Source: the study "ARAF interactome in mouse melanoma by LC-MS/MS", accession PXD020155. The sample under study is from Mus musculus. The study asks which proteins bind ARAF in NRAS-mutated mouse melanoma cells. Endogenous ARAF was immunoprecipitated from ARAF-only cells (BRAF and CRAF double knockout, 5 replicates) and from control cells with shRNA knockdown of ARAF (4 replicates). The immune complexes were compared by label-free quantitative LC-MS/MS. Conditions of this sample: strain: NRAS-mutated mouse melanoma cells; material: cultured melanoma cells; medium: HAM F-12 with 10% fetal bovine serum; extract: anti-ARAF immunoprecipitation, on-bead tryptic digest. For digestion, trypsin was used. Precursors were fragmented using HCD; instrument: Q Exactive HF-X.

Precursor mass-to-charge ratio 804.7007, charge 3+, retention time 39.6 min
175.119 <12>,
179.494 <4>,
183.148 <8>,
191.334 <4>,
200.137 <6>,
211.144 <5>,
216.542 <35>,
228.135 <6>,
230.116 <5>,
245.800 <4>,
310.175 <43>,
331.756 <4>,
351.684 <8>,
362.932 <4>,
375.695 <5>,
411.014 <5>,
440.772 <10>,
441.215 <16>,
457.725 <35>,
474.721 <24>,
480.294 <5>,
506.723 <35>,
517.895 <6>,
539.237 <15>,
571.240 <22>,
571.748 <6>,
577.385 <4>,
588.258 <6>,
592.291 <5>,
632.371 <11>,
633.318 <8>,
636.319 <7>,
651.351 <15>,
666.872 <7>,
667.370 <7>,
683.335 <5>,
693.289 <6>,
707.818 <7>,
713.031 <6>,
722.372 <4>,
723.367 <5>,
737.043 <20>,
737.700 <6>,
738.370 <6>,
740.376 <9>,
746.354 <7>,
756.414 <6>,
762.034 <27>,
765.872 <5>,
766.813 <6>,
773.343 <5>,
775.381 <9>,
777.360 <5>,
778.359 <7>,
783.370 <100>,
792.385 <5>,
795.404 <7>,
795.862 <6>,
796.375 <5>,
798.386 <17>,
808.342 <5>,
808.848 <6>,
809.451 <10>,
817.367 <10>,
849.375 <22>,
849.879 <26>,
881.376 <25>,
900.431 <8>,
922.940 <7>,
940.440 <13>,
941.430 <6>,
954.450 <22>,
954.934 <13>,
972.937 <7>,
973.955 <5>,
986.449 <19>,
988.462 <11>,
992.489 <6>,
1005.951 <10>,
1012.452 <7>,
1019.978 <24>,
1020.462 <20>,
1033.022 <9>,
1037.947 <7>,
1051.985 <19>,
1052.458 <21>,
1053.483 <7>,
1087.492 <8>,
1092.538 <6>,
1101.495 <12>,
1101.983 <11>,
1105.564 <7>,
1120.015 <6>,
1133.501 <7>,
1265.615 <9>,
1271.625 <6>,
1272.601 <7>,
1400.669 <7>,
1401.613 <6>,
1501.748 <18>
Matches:
1) RRGHNEM[Oxidation]DEPM[Oxidation]FTQPLMYK: 0.99
Mods: oxidation on M7 and oxidation on M11
Monoisotopic mass: 2411.0821 Da
Error: -0.7 ppm
Intensity explained: 29%
Protein's organism: Mus musculus
Order taken from the database: R1-E6, M7-D8, P10-M11, T13-Q14, P15-L16
Assigned peaks:
y2: 310.175
y3: 441.215
y5: 651.351
y10: 1271.625
y10^2: 636.319
y11: 1400.669
b6^2: 375.695
b8: 1012.452
b8^2: 506.723
b9^2: 571.240
b11^2: 693.289
b12^2: 766.813
b14^2: 881.376
b16^2: 986.449
b18^2: 1133.501
b13-H2O^2: 808.342
b13-NH3^2: 808.848
precursor-CH4SO^3: 783.370